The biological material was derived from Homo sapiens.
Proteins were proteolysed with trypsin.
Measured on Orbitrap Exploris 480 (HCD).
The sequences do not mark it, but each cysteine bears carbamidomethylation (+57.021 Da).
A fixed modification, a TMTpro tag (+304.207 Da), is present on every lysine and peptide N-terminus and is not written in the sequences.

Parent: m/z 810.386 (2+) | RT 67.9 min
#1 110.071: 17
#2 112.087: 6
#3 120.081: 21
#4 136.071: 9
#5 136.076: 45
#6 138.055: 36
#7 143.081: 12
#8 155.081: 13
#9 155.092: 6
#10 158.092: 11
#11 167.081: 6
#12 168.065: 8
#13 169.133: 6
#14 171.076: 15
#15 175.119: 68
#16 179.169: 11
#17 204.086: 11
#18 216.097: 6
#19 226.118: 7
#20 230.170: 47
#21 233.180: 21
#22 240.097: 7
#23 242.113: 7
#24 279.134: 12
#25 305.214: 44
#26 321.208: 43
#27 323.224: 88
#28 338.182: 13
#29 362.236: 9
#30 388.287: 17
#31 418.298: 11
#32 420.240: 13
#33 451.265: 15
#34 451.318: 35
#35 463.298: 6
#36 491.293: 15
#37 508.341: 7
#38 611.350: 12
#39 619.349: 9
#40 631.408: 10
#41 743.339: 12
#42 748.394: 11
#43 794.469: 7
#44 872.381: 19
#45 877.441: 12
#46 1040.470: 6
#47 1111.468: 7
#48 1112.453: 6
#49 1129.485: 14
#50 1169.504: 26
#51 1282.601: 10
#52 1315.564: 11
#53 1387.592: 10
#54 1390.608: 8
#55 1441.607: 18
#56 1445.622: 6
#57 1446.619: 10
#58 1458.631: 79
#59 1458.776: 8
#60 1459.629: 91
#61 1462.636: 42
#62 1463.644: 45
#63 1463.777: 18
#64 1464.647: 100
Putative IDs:
  WQEEM[Dioxidation]ELYR - 0.90
Mods: dioxidation on M5; Cleavages seen: 8 of 8; Protein: Apolipoprotein A-I (APOA1, P02647); Organism: Homo sapiens; Precursor neutral mass: 1618.757 Da; Residues whose order the peaks leave open: none
Matched peaks:
- 175.119: y(1) +R
- 338.182: y(2) +Y
- 451.265: y(3) +L
- 743.339: y(5) +M[Dioxidation]E
- 872.381: y(6) +E
- 1129.485: y(8) +QE
- 491.293: b(1) +W
- 619.349: b(2) +Q
- 748.394: b(3) +E
- 877.441: b(4) +E
- 1040.470: b(5) +M[Dioxidation]
- 1169.504: b(6) +E
- 1282.601: b(7) +L
- 158.092: y(1)-NH3
- 1111.468: y(8)-H2O
- 1112.453: y(8)-NH3
- 463.298: a(1)
- 112.087: immonium R-NH3
- 136.076: immonium Y
- 305.214: whole tag